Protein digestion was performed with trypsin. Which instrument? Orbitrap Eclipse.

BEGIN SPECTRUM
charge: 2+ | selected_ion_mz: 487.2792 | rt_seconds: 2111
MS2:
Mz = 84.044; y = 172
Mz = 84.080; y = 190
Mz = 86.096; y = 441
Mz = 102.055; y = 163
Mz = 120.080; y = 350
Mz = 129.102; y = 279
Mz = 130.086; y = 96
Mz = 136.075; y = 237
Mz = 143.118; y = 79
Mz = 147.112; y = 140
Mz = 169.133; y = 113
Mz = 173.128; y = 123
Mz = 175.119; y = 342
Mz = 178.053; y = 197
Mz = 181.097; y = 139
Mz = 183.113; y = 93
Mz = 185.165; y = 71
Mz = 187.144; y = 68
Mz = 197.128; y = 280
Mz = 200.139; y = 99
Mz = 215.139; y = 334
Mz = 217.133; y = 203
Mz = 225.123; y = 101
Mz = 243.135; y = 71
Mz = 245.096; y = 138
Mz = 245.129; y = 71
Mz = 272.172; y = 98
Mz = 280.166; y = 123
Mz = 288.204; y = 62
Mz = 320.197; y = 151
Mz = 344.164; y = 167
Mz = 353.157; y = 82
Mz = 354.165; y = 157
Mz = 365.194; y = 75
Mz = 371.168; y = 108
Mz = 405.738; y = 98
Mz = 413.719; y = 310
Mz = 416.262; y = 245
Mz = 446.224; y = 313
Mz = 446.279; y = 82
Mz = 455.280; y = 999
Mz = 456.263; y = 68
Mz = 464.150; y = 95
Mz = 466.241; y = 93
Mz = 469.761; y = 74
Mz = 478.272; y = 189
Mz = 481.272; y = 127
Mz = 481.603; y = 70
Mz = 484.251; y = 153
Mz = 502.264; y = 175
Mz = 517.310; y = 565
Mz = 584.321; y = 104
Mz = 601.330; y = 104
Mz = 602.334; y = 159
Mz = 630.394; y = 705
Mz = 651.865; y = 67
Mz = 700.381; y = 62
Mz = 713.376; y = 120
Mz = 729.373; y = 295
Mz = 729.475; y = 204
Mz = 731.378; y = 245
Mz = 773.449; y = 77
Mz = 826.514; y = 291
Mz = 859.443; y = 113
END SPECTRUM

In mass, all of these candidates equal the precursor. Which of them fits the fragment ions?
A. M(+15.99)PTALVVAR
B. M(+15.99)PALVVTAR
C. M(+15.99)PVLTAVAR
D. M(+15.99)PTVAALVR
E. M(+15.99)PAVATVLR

Selected: C, M(+15.99)PVLTAVAR.

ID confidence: 99%
Labelled peaks: 175.12: y1; 416.26: y4; 517.31: y5; 630.39: y6; 826.51: y8; 245.10: b2; 344.16: b3; 181.10: b2-CH4SO; 280.17: b3-CH4SO; 455.28: parent-CH4SO++; 478.27: parent-H2O++; 86.10: imm. L/I